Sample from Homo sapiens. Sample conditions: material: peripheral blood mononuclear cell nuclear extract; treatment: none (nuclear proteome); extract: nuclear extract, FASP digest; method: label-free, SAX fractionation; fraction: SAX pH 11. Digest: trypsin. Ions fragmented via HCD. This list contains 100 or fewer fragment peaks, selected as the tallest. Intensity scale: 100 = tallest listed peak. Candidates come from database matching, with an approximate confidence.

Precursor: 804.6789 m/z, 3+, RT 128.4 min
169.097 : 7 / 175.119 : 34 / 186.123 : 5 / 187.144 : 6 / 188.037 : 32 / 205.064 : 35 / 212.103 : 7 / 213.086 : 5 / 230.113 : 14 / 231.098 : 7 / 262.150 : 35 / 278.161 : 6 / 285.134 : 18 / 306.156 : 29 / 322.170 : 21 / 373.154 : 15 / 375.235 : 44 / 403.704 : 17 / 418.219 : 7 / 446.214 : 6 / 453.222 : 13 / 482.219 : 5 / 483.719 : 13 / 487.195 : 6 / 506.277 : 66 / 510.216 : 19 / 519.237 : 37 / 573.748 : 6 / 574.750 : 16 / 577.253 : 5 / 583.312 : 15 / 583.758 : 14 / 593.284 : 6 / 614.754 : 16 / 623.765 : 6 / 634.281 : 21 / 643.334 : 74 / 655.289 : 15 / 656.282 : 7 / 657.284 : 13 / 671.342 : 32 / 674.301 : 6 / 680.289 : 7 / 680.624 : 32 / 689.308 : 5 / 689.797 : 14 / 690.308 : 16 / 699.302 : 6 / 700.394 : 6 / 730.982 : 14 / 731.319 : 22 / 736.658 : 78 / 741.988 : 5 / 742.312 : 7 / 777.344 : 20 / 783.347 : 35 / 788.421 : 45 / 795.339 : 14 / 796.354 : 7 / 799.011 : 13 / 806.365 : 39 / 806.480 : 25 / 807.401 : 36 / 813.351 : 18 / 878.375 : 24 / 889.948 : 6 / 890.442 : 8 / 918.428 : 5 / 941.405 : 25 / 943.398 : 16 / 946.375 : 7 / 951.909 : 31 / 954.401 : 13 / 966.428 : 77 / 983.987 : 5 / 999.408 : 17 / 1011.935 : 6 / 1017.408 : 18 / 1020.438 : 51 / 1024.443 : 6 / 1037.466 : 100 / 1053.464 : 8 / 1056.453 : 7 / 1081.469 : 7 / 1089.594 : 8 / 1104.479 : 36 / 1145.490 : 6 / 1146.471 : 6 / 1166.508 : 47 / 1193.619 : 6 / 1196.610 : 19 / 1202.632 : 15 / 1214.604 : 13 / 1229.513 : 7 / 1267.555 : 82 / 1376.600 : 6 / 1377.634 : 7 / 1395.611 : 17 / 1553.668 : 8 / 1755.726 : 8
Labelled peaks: y1+ +R 175.119; y2+ +S 262.150; y3+ +L 375.235; y4+ +M 506.277; y5+ +H 643.334; y5++ 322.170; y6++ +Y 403.704; y7+ +C(cam) 966.428; y7++ 483.719; y8+ +A 1037.466; y8++ 519.237; y9+ +E 1166.508; y9++ 583.758; y10+ +T 1267.555; y10++ 634.281; y11+ +Q 1395.611; y13++ +SA 777.344; y15++ +SD 878.375; y16++ +F 951.909; y17++ +H 1020.438; y19++ +PA 1104.479; y19+++ 736.658; b2+ +GM(ox) 205.064; b4+ +PA 373.154; b5+ +H 510.216; b6+ +F 657.284; b9+ +SDS 946.375; b10+ +A 1017.408; b12++ +QT 623.765; y9-H2O++ 574.750; y11-H2O++ 689.308; y11-NH3++ 689.797; y16-NH3++ 943.398; b5-CH4SO+ 446.214; b6-CH4SO+ 593.284; b8-CH4SO+ 795.339; b10-H2O+ 999.408; b11-CH4SO+ 1081.469; b12-H2O++ 614.754; a5+ 482.219; p-CH4SO+++ 783.347; int PA 169.097; int QT-H2O 212.103; int TE-H2O 213.086; int QT 230.113; int TE 231.098; int HF 285.134; int PAH 306.156; int PAHF 453.222; int HFSD 487.195
Peptide call: GM(ox)PAHFSDSAQTEAC(cam)YHMLSR
Confidence: very strong
Runners-up: none
Modified residues: oxidation on M2 and carbamidomethylation on C15 | Elemental formula: C100H150N30O34S3 | Calculated monoisotopic mass: 2411.0093 Da | Mass error: +2.3 ppm | Bond coverage: 17 of 20 | Species: Homo sapiens | Neutral mass: 2411.015 Da